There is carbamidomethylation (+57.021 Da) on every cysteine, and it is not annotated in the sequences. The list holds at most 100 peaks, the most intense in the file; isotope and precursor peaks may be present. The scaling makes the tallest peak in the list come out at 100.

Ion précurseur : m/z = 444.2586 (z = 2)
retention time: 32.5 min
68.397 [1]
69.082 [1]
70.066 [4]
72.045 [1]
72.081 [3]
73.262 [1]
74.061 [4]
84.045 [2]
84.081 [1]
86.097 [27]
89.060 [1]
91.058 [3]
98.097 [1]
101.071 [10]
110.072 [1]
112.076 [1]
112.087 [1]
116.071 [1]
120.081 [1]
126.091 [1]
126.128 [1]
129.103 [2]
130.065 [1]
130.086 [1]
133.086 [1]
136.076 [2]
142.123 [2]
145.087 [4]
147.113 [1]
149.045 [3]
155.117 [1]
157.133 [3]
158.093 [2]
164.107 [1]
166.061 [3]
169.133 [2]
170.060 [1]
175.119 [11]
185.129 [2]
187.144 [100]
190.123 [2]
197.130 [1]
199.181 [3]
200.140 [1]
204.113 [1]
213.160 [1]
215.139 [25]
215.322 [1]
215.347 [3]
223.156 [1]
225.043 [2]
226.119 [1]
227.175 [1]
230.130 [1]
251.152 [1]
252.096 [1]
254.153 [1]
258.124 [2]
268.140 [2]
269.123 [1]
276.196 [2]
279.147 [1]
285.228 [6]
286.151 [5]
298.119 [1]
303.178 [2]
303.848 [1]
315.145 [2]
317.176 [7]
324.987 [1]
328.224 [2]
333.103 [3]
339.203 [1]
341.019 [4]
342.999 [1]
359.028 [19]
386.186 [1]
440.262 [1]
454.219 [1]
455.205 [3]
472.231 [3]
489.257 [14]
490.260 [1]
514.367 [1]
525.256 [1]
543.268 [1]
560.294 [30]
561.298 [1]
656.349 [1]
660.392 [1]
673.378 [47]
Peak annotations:
ion	m/z
y1	175.119
y2	303.178
y3	489.257
y4	560.294
y5	673.378
b2	215.139
b3	328.224
y1-NH3	158.093
y2-NH3	286.151
y3-NH3	472.231
y4-NH3	543.268
y5-NH3	656.349
b2-H2O	197.130
a1	74.061
a2	187.144
internal-LA-CO	157.133
internal-LA	185.129
internal-LL-CO	199.181
internal-LL	227.175
internal-AW-CO	230.130
internal-AW	258.124
internal-WQ	315.145
internal-AWQ	386.186
immonium Q-NH3	84.045
immonium L/I	86.097
immonium Q	101.071
immonium R-NH3	112.087
y3 M+1	490.260
y4 M+1	561.298
Top hit: TLLAWQR
Confidence: 0.99
Mods: none
Molecular formula: C41H66N12O10
Precursor error: +0.2 ppm
Intensity explained: 74%
Bond coverage: 5 of 6
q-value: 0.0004
Source protein: Phospholipase B-like 1 (Plbd1, Q8VCI0)
Protein's organism: Mus musculus

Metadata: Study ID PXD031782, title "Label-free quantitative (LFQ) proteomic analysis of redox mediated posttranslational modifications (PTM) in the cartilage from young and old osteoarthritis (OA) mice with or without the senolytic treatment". Sample: Mus musculus. Sample conditions: strain: C57BL/6; material: knee joint cartilage; health: osteoarthritis (anterior cruciate ligament transection). Digest: trypsin. Spectra from Q Exactive HF.